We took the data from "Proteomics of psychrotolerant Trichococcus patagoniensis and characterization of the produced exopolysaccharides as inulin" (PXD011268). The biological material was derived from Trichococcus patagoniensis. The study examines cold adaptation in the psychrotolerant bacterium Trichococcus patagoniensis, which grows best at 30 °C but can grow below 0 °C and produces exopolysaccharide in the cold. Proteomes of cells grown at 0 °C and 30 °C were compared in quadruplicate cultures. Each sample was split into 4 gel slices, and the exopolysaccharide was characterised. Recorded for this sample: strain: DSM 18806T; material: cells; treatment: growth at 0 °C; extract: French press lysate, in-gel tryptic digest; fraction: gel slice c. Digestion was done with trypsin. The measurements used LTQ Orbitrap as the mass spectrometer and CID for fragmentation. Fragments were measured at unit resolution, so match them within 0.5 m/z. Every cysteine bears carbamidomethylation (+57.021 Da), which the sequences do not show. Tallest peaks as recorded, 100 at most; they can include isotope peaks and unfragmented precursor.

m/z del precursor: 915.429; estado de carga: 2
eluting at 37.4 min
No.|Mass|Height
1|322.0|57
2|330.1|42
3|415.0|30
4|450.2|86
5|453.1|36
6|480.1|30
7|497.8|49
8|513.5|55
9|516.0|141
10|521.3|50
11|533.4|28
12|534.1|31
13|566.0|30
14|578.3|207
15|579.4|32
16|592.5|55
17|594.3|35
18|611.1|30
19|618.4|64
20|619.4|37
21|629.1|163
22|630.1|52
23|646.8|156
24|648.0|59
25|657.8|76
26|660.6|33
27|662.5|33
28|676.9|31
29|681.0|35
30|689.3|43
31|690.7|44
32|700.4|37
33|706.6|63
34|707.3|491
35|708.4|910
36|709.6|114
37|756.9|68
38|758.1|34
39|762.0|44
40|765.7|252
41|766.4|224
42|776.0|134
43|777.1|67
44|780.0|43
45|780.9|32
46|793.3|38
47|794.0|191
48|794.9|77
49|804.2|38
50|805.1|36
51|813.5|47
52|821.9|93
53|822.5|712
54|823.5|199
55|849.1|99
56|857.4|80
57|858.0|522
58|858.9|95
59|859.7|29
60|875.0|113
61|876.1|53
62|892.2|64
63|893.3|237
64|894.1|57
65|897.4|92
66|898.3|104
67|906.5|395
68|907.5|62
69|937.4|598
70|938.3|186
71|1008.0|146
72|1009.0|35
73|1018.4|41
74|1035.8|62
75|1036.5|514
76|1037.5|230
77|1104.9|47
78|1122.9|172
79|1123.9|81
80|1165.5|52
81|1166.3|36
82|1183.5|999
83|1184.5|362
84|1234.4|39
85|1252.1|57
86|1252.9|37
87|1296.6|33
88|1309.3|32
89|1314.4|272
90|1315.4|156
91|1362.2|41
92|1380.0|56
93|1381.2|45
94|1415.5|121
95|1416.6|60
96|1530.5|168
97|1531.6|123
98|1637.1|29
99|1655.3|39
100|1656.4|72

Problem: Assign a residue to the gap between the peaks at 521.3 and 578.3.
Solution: For a gap of 57.0, the match is glycine (G), with residue mass 57.0.

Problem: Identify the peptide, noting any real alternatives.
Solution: DAIDTMFVDDEGAKFR 0.99

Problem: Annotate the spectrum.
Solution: y_2 322.0 | y_3 450.2 | y_4 521.3 | y_5 578.3 | y_6 707.3 | y_8 937.4 | y_9 1036.5 | y_10 1183.5 | y_11 1314.4 | y_11++ 657.8 | y_12 1415.5 | y_12++ 708.4 | y_13 1530.5 | y_13++ 765.7 | y_15++ 858.0 | b_4 415.0 | b_5 516.0 | b_7 794.0 | b_8 893.3 | b_12 1309.3 | y_6-H2O 689.3 | y_7-H2O 804.2 | y_9-H2O 1018.4 | y_10-H2O 1165.5 | y_11-H2O 1296.6 | b_6-H2O 629.1 | b_11-H2O 1234.4 | y_14++ or y_7 822.5 | p-H2O++ 906.5 | y_5 isotope 579.4 | b_6-H2O isotope 630.1 | b_7 isotope 794.9 | b_8 isotope 894.1 | y_8 isotope 938.3 | y_9 isotope 1037.5 | y_10-H2O isotope 1166.3 | y_10 isotope 1184.5 | y_11 isotope 1315.4 | y_12 isotope 1416.6 | y_13 isotope 1531.6

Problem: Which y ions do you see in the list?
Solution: y2, y3, y4, y5, y6, y8, y9, y10, y11, y12, y13 and y15.

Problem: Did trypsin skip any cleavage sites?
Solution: The peptide has 1, after K14.